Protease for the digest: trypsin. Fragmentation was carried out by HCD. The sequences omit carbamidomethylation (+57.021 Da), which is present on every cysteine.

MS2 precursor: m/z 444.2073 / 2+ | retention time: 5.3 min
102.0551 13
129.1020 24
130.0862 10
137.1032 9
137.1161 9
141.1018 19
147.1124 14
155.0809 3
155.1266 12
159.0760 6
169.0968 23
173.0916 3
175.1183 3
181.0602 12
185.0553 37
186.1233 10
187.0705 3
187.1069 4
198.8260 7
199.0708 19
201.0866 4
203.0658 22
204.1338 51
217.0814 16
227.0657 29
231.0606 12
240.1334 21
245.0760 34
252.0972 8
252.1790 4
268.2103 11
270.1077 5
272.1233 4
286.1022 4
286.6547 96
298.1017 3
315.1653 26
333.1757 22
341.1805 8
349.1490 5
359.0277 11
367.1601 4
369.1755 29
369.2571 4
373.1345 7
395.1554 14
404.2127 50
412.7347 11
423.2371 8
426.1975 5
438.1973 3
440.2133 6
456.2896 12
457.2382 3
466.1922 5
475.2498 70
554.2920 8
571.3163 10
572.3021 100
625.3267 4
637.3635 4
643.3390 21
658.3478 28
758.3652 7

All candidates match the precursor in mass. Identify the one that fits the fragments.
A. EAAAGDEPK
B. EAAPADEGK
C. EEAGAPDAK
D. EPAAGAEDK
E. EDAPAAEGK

E - EDAPAAEGK.

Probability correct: 0.99
Annotation: {"147.1124": "y1", "204.1338": "y2", "333.1757": "y3", "404.2127": "y4", "475.2498": "y5", "572.3021": "y6", "286.6547": "y6^2", "643.3390": "y7", "758.3652": "y8", "245.0760": "b2", "129.1020": "y1-H2O", "130.0862": "y1-NH3", "186.1233": "y2-H2O", "187.1069": "y2-NH3", "315.1653": "y3-H2O", "457.2382": "y5-H2O", "554.2920": "y6-H2O", "625.3267": "y7-H2O", "227.0657": "b2-H2O", "298.1017": "b3-H2O", "395.1554": "b4-H2O", "466.1922": "b5-H2O", "102.0551": "a1", "217.0814": "a2", "141.1018": "internal-AP-CO", "159.0760": "internal-DA-CO", "169.0968": "internal-AP", "173.0916": "internal-AE-CO", "187.0705": "internal-DA", "201.0866": "internal-AE", "240.1334": "internal-APA", "272.1233": "internal-AAE", "369.1755": "internal-PAAE", "426.1975": "internal-PAAEG"}